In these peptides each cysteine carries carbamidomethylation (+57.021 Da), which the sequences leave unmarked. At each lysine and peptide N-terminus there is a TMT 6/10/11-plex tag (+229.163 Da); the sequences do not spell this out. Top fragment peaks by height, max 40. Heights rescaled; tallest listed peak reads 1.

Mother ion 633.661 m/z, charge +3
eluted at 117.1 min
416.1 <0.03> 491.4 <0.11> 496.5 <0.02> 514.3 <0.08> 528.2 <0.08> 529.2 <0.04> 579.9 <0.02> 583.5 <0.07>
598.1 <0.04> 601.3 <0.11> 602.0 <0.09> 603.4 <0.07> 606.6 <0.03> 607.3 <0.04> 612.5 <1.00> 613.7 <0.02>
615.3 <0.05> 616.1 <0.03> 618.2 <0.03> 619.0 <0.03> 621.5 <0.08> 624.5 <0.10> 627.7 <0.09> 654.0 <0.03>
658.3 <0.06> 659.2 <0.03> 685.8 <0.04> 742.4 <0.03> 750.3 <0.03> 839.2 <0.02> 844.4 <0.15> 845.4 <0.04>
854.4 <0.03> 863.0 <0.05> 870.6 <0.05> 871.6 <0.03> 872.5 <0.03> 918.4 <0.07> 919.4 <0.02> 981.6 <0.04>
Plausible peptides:
#1 NM[+15.9949]TTGPAHWELLQR [0.98]
PTMs: oxidation on M2
Theoretical neutral mass: 1897.9672 Da
Intensity explained: 65%
Cleavages seen: 7 of 13
Protein: Omega-amidase NIT2 (Nit2, Q497B0)
Location: 180-193
Cleavage: one end was not made by the enzyme
Identified fragments: 416.1 = y3; 491.4 = y7^2 or b2; 528.2 = b8^2; 612.5 = b9-H2O^2; 621.5 = b9^2; 627.7 = parent-H2O^3; 658.3 = y5; 659.2 = y5+i; 685.8 = b10^2; 742.4 = b11^2; 750.3 = b5; 844.4 = y6; 845.4 = y6+i; 863.0 = b13^2; 918.4 = b7; 919.4 = b7+i; 981.6 = y7

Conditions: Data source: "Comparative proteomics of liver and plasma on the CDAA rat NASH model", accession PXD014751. In terms of species, the sample is from Rattus norvegicus. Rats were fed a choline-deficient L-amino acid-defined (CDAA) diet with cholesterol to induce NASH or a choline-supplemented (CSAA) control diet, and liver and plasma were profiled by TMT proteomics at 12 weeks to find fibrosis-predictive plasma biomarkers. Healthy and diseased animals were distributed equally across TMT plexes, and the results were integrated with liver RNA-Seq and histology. Recorded for this sample: strain: Han Wistar (RjHan:WI); time: 12 weeks on diet; diet: CDAA and CSAA animals mixed in one TMT plex. Protease for the digest: trypsin. Spectra were recorded on Orbitrap Fusion Lumos using CID fragmentation. Low-resolution MS/MS; allow 0.5 m/z on fragment masses.